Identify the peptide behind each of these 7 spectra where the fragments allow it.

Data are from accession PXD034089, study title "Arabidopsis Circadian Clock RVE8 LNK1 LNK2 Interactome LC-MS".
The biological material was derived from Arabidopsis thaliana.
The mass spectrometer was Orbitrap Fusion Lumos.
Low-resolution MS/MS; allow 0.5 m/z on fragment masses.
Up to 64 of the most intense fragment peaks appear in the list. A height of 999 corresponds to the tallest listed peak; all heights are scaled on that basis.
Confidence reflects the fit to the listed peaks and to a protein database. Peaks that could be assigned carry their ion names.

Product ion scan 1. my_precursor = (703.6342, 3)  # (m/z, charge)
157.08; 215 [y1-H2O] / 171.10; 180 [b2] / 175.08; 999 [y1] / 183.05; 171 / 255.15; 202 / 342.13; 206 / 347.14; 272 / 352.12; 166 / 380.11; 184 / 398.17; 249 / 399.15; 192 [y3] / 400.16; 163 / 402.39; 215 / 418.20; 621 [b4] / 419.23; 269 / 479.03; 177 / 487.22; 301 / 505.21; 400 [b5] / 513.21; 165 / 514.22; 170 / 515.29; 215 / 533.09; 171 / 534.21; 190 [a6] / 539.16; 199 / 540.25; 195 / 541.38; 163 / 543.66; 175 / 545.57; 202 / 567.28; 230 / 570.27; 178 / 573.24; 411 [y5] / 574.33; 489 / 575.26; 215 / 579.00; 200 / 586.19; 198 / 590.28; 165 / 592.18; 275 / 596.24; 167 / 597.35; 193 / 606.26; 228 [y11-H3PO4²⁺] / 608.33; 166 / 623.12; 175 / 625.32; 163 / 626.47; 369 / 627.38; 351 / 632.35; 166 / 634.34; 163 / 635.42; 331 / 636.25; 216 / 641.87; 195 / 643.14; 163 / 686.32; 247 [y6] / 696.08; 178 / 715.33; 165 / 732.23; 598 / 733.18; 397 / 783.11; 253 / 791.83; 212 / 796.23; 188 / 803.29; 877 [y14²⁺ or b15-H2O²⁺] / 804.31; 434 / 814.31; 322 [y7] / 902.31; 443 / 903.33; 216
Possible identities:
1. GIC[Carbamidomethyl]SSGS[Phospho]ASS[Phospho]LKQLSSHSR (30%)
2. GIC[Carbamidomethyl]SSGS[Phospho]AS[Phospho]SLKQLSSHSR (30%)
3. GIC[Carbamidomethyl]S[Phospho]SGSASS[Phospho]LKQLSSHSR (5%)
4. GIC[Carbamidomethyl]SS[Phospho]GSASS[Phospho]LKQLSSHSR (5%)

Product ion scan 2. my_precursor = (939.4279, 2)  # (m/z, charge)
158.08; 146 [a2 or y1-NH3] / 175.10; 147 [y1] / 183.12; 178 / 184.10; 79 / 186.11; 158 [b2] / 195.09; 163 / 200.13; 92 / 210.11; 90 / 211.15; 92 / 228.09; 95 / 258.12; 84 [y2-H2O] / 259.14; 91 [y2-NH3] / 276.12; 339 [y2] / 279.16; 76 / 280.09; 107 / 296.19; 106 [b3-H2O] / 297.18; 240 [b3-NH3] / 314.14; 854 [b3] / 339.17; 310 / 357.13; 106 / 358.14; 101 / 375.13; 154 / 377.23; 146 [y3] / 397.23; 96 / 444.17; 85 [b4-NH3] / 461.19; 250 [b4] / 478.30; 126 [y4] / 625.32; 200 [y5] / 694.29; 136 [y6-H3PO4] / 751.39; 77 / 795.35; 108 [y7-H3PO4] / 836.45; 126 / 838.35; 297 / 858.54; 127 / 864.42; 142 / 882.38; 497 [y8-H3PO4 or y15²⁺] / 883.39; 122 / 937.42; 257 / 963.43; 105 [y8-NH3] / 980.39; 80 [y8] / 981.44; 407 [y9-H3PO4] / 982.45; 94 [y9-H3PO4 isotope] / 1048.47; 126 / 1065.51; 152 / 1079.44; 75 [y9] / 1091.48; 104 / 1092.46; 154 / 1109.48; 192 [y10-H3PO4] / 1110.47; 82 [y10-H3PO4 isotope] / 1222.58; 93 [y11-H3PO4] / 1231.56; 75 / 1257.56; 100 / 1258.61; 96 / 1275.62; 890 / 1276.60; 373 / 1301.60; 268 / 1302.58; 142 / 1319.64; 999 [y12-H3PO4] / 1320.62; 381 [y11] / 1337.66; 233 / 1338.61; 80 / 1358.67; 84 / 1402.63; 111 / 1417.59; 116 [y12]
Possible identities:
1. NAQM[Oxidation]PLQVSTS[Phospho]FTTTR (70%)
2. NAQM[Oxidation]PLQVST[Phospho]SFTTTR (15%)
3. NAQM[Oxidation]PLQVS[Phospho]TSFTTTR (15%)

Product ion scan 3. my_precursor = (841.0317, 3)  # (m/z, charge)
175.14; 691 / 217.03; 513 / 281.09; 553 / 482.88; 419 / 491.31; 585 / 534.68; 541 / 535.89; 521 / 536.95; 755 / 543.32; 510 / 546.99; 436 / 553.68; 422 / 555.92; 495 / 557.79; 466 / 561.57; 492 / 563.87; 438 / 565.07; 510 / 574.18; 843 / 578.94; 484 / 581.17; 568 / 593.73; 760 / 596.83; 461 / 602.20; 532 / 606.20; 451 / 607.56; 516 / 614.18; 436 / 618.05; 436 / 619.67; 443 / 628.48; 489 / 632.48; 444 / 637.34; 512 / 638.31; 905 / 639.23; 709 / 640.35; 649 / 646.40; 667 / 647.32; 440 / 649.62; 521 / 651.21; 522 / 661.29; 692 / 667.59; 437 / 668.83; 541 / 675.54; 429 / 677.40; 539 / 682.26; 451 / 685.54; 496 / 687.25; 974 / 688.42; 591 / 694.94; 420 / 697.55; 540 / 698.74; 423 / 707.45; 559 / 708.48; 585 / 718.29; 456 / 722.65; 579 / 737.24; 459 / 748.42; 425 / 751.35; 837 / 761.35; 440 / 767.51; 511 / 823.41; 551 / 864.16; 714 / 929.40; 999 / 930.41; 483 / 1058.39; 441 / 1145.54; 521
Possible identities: no peptide assigned

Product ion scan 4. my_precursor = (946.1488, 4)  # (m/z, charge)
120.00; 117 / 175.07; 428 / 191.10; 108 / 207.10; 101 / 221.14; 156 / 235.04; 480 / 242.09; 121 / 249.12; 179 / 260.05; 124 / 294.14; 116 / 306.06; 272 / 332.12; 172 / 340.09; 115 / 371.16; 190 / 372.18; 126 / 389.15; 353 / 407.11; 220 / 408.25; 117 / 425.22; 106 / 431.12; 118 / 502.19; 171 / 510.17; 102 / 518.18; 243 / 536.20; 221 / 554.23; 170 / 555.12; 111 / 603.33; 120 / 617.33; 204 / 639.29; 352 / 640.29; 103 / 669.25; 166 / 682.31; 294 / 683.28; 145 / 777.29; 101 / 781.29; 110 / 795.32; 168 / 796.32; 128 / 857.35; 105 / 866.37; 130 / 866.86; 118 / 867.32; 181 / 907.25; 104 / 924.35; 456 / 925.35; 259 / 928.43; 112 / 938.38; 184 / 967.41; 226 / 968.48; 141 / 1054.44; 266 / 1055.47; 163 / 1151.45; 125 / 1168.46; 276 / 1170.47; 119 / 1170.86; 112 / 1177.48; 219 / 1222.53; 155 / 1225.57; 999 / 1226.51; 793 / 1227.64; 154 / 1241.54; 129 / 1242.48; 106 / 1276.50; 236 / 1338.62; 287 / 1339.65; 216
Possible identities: not identified

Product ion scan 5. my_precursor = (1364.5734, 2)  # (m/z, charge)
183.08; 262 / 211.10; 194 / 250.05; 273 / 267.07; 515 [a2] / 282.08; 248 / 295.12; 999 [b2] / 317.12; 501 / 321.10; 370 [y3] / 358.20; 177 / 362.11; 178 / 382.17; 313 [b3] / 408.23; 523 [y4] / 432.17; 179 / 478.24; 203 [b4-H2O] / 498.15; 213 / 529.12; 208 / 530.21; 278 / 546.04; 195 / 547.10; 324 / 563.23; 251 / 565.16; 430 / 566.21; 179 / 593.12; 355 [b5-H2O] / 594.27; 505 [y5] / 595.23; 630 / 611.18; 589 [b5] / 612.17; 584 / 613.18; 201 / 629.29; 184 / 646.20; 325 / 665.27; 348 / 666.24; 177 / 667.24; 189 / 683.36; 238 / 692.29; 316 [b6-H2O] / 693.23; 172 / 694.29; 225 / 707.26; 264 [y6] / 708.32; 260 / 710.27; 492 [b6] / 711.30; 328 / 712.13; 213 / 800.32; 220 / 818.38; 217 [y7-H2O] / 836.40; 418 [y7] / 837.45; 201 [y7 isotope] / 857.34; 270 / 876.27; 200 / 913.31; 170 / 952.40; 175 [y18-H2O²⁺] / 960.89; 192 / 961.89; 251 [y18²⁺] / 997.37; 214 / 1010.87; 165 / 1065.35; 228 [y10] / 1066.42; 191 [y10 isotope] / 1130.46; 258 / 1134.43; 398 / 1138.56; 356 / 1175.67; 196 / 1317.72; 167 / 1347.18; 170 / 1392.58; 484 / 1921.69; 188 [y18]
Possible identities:
1. M[Oxidation]FSNDVPIFGDGS[Phospho]LSGGDELWSSSK (70%)
2. M[Oxidation]FSNDVPIFGDGSLS[Phospho]GGDELWSSSK (20%)

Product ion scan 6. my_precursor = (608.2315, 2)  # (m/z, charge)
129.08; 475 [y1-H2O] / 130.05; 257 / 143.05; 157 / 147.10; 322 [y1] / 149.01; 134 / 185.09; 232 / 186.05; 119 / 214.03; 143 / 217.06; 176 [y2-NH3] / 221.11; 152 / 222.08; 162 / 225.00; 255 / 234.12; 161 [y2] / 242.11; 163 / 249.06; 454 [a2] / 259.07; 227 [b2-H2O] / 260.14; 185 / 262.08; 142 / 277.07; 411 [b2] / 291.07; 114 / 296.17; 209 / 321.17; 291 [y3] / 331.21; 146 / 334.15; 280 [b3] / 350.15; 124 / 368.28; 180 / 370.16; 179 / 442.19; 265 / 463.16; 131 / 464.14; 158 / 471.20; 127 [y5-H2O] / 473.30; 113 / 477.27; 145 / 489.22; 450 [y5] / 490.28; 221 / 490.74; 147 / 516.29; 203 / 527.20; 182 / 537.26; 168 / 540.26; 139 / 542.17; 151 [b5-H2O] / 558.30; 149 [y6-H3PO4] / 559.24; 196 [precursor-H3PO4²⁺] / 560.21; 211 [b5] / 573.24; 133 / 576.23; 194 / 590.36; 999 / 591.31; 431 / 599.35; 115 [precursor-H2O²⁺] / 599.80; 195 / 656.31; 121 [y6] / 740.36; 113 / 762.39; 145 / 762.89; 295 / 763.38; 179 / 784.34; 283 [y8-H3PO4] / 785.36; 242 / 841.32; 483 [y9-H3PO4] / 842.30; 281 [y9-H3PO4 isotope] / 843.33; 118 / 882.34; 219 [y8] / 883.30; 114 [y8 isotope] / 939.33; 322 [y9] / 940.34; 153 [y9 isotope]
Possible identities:
1. M[Oxidation]EGPES[Phospho]PASSK (99%)

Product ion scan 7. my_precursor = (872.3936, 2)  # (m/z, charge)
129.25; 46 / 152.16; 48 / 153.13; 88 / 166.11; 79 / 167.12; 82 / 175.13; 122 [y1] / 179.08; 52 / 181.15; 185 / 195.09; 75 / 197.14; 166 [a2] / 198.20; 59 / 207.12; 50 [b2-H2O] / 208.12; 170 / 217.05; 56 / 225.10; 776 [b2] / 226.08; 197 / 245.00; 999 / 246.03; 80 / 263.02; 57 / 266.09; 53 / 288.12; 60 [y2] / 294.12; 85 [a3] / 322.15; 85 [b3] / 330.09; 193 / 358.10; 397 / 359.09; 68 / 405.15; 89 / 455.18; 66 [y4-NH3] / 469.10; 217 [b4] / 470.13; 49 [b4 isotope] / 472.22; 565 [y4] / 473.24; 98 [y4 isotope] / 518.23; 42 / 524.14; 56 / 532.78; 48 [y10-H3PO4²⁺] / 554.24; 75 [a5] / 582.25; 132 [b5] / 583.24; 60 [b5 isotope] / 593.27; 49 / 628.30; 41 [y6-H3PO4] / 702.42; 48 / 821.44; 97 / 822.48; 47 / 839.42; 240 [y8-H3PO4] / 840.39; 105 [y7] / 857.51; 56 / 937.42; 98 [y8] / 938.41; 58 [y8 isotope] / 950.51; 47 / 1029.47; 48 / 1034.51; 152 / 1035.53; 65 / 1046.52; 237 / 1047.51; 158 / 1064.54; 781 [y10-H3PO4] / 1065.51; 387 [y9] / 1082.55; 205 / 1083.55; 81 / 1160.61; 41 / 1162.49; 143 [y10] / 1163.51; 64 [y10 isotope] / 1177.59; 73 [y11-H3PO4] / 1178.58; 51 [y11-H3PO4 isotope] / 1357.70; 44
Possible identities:
1. SHPM[Oxidation]IPQPNSS[Phospho]PSLR (75%)
2. SHPM[Oxidation]IPQPNS[Phospho]SPSLR (20%)